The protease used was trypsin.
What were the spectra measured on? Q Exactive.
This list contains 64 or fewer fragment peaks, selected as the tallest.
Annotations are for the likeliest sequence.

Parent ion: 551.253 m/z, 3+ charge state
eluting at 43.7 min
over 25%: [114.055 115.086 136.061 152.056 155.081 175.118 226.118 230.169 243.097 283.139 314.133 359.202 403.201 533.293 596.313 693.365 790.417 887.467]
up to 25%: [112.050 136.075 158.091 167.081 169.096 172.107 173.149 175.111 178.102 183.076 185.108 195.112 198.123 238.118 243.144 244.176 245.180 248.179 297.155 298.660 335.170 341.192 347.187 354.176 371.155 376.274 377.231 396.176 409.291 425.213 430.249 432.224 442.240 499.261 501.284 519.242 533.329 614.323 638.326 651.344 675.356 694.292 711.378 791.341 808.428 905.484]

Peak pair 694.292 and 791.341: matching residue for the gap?
The step is 97.049; proline (P) has residue mass 97.053 and matches it.

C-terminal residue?
The residue is arginine (R).

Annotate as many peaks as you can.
{"114.055": "b(1)+", "158.091": "y(1)-NH3+", "175.118": "y(1)+", "226.118": "internal AGP", "243.097": "b(2)+", "283.139": "internal GPQ", "297.155": "internal PQA", "298.660": "y(6)-H3PO4++", "314.133": "b(3)+", "341.192": "y(3)-H2O+", "347.187": "y(7)-H3PO4++", "354.176": "internal AGPQ", "359.202": "y(3)+", "371.155": "b(4)+", "396.176": "y(7)++", "442.240": "y(4)-H3PO4+", "499.261": "y(5)-H3PO4+", "596.313": "y(6)-H3PO4+", "693.365": "y(7)-H3PO4+", "694.292": "y(6)+", "790.417": "y(8)-H3PO4+", "791.341": "y(7)+", "887.467": "y(9)-H3PO4+"}

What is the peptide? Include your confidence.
{"[+42.0106]-AEAGPQAPPPPGT[+79.9663]PSR": "98%"}

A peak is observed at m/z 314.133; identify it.
The signal at m/z 314.133 is annotated b(3)+: the first 3 residues (AEA), charge 1+.

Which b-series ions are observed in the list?
b1, b2, b3 and b4.